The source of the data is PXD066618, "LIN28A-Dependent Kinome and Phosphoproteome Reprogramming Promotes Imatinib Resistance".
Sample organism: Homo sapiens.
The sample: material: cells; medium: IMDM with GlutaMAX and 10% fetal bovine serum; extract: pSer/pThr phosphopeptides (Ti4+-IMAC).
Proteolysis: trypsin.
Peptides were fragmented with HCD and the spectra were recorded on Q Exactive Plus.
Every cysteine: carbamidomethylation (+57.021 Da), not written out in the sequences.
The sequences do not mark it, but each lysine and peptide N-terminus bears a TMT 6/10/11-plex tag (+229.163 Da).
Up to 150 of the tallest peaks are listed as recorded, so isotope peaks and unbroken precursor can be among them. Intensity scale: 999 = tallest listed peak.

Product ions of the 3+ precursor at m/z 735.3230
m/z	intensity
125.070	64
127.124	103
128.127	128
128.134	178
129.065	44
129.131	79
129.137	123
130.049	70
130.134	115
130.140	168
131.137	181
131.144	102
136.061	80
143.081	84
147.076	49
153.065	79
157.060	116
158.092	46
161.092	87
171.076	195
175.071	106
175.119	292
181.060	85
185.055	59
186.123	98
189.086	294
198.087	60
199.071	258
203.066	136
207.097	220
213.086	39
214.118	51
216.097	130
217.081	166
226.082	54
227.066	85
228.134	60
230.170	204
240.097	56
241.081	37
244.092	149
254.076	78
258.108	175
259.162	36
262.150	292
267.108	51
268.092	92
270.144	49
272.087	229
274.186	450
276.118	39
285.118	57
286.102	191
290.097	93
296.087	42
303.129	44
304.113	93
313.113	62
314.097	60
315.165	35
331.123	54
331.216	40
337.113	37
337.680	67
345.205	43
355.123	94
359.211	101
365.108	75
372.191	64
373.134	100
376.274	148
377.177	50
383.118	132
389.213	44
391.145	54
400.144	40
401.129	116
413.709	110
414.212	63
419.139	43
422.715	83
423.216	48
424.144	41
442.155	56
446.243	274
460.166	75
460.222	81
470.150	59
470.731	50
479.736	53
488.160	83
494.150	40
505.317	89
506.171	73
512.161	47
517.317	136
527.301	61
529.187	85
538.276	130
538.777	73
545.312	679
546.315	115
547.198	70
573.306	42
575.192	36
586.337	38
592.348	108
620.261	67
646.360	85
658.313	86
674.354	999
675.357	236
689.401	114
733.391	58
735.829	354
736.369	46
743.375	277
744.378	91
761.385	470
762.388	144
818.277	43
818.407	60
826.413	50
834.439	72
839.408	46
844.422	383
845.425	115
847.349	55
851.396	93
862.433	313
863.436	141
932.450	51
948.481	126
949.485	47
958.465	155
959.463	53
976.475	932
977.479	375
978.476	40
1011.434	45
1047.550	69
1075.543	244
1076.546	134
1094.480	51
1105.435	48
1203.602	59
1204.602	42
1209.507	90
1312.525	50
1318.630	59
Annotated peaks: y2 at 207.097, b1 at 359.211, b2 at 446.243, b3 at 545.312, b4 at 674.354, b5 at 761.385, b6 at 862.433, b7 at 976.475, b8 at 1075.543, b9 at 1203.602, b10 at 1318.630, y2-18 at 189.086, y3-18 at 276.118, y4-18 at 391.145, b3-18 at 527.301, b5-18 at 743.375, b6-18 at 844.422, b7-18 at 958.465, a1 at 331.216, a3 at 517.317, a4 at 646.360, a5 at 733.391, a6 at 834.439, a7 at 948.481, a8 at 1047.550, int. SS-28 at 147.076, int. SS-18 at 157.060, int. SS at 175.071, int. DS-18 at 185.055, int. NV-28 at 186.123, int. TN-18 at 198.087, int. ES-18 at 199.071, int. DS at 203.066, int. NV at 214.118, int. TN at 216.097, int. ES at 217.081, int. VQ at 228.134, int. QD at 244.092, int. DSS-18 at 272.087, int. STN-18 at 285.118, int. SSE-18 at 286.102, int. DSS at 290.097, int. STN at 303.129, int. SSE at 304.113, int. QDS-18 at 313.113, int. TNV at 315.165, int. QDS at 331.123, int. DSSE at 419.139, intact tag at 230.170, reporter ion at 127.124, reporter ion at 128.127, reporter ion at 128.134, reporter ion at 129.131, reporter ion at 129.137, reporter ion at 130.134, reporter ion at 130.140, reporter ion at 131.137, reporter ion at 131.144, b3+i at 546.315, b4+i at 675.357, b5-18+i at 744.378, b5+i at 762.388, b6-18+i at 845.425, b6+i at 863.436, a7+i at 949.485, b7-18+i at 959.463, b7+i at 977.479, b7+2i at 978.476, b8+i at 1076.546, b9+i at 1204.602
Interpretation: ESVESTNVQDSSESSDSTS (confidence 99%)
Precursor mass error: +0.9 ppm
Explained intensity: 63%
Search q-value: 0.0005
Organism: Homo sapiens
Residues the ladder does not order: S11-S17, T18-S19